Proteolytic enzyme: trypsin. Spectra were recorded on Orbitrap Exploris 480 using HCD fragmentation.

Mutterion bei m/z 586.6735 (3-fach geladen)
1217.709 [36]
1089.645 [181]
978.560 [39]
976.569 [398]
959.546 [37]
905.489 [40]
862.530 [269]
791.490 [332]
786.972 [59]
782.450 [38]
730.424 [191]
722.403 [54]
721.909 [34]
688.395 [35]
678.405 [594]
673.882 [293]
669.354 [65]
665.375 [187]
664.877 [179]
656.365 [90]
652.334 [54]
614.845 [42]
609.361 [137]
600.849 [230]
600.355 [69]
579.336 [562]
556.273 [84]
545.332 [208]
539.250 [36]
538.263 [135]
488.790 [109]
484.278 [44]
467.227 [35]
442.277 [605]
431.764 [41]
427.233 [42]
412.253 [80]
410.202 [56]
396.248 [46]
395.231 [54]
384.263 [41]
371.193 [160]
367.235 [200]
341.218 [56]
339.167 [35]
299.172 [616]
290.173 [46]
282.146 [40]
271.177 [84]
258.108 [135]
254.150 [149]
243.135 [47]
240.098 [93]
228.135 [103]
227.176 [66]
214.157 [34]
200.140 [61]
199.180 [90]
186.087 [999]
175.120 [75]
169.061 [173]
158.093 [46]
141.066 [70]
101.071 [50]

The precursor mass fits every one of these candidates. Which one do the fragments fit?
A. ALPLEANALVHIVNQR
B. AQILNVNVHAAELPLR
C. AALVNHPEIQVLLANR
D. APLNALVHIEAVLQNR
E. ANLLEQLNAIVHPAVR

E (ANLLEQLNAIVHPAVR). Matches among the b and y ions: 1 for A, 1 for B, 1 for C, 2 for D and 23 for E.

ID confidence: 99%
Peak labels:
ion	m/z
b2	186.09
b3	299.17
y4	442.28
y6	678.41
y5	579.34
y9	976.57
y7	791.49
y12²⁺	673.88
y8	862.53
y11-NH3²⁺	600.85
y10²⁺	545.33
y13²⁺	730.42
y12-NH3²⁺	665.38
y10	1089.65
y12-H2O²⁺	664.88
b2-NH3	169.06
LEQ internal	371.19
y11²⁺	609.36
EQ internal	258.11
y9²⁺	488.79
NL internal	228.14
EQ-H2O internal	240.10
LL-CO internal	199.18
a3	271.18
b4	412.25
y1	175.12
LL internal	227.18
b6	669.35
NL-CO internal	200.14
y14²⁺	786.97
NLL internal	341.22
b6-NH3	652.33
b4-NH3	395.23
imm(Q)	101.07
LE internal	243.14
a2	158.09
y7²⁺	396.25
y5²⁺	290.17
LLEQ internal	484.28
QLNA internal	427.23
a4	384.26
y8²⁺	431.76
b3-NH3	282.15
b7	782.45
y9-NH3	959.55
y11	1217.71
y13-NH3²⁺	721.91